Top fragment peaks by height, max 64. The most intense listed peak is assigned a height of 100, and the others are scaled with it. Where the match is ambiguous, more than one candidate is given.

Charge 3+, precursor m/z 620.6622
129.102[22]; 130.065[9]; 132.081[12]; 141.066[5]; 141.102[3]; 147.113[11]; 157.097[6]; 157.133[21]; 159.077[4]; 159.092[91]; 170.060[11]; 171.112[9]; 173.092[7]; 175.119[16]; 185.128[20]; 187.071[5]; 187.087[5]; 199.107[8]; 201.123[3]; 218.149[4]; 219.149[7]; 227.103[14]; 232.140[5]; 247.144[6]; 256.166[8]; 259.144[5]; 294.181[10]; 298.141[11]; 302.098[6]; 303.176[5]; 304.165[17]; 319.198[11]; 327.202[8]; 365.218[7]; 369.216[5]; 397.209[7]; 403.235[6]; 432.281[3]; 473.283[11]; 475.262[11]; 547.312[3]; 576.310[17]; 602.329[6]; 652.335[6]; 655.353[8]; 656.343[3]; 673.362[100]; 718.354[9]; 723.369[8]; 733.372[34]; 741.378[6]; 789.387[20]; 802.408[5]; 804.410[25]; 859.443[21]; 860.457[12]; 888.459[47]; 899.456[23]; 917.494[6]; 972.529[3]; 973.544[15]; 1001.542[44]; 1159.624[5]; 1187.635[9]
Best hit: LADRFDAVIWPTATQR
How sure: 99%
Chemical formula: C84H130N24O24; Theoretical neutral mass: 1858.9690 Da; Explained intensity: 57%; Bonds covered: 10 of 15; Measured neutral mass: 1858.965 Da; Residues the ladder does not order: L1-A2, D3-D6, A13-T14
Assignments: 157.133 a2+; 159.077 int AD-CO; 159.092 immonium W; 171.112 int AV; 173.092 int TA; 175.119 y1+; 185.128 b2+; 187.071 int AD; 199.107 int PT; 303.176 y2+; 475.262 y4+; 576.310 y5+; 655.353 y6-H2O+; 656.343 y6-NH3+; 673.362 y6+; 718.354 b6+; 789.387 b7+; 859.443 y7+; 860.457 a8+; 888.459 b8+; 972.529 y8+; 973.544 a9+; 1001.542 b9+
Looks chimeric with: GVFVLAATSNPEAEGLQR [z=3] - 157.097 b2+; 304.165 b3+; 403.235 b4+; 473.283 y4+; 602.329 y5+; 802.408 y7+; 899.456 y8+

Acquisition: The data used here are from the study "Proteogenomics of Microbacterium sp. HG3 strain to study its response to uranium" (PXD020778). Taxonomy: Microbacterium sp. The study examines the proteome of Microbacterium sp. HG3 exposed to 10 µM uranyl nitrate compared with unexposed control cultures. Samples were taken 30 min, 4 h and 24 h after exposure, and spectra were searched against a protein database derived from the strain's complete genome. Experimental condition: strain: HG3. Cleavage enzyme: trypsin. The experiment used Q Exactive HF as its mass spectrometer.